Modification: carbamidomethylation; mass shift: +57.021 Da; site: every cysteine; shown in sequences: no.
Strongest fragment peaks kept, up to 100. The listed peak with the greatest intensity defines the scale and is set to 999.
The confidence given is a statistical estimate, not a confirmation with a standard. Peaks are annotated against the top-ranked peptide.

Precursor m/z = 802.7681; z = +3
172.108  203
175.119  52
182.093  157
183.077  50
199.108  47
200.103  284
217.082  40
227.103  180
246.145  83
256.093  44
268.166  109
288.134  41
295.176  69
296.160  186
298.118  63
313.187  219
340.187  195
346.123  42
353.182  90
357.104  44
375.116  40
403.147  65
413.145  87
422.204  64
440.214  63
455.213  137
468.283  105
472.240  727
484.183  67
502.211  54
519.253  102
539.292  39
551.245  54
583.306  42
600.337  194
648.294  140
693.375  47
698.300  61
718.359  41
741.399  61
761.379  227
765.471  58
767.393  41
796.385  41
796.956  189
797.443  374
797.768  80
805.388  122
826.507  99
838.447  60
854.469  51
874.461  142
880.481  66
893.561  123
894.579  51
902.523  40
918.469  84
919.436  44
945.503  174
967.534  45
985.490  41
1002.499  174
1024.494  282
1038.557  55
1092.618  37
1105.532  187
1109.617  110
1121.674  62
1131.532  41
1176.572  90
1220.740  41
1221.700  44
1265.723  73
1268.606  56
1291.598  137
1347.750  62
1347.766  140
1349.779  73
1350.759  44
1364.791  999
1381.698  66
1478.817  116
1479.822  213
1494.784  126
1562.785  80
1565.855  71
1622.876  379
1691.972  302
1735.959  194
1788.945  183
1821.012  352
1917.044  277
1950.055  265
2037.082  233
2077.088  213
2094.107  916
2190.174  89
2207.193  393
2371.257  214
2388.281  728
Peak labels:
- a2+, 172.108
- b2-H2O+, 182.093
- b2-NH3+, 183.077
- internal PE-CO, 199.108
- b2+, 200.103
- internal SE, 217.082
- internal PE, 227.103
- y2+, 246.145
- b3-H2O+, 295.176
- b3-NH3+, 296.160
- b3+, 313.187
- internal PEL, 340.187
- internal SEE, 346.123
- b4-NH3+, 353.182
- internal GSEE, 403.147
- b5-NH3+, 440.214
- y4-NH3+, 455.213
- internal IKPE, 468.283
- y4+, 472.240
- y5-NH3+, 583.306
- y5+, 600.337
- b7-NH3+, 698.300
- b8-H2O+, 796.385
- y14++, 796.956
- y7+, 826.507
- b10-H2O+, 1024.494
- y19-H2O++, 1038.557
- y10+, 1109.617
- y11+, 1265.723
- y12-NH3+, 1347.766
- y12+, 1364.791
- y13+, 1479.822
- b15-H2O+, 1562.785
- y15+, 1691.972
- b17-H2O+, 1788.945
- y16+, 1821.012
- b18-H2O+, 1917.044
- y17+, 1950.055
- y18+, 2037.082
- y19-NH3+, 2077.088
- y19+, 2094.107
- y20-NH3+, 2190.174
- y20+, 2207.193
Putative peptide: QAIGSEEVIDVRPADLIKPELN [high]
Modified residues: none
Elemental formula: C105H176N28O36
Precursor error: +0.9 ppm
Backbone bonds with an ion: 15 of 21
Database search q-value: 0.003
Peptide ends: one end was not made by the enzyme

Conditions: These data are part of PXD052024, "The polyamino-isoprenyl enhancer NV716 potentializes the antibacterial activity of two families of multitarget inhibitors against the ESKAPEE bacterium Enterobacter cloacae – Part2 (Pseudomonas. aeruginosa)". Organism(s): Pseudomonas aeruginosa BWHPSA046. Experimental condition: strain: PAO1; material: total cell lysate; extract: streptavidin enrichment of desthiobiotin-clicked proteins. Enzymatic digestion was performed using trypsin. Spectrometer: Q Exactive Plus. Multiply charged fragments may be listed at their singly charged m/z, since the data were charge-deconvoluted.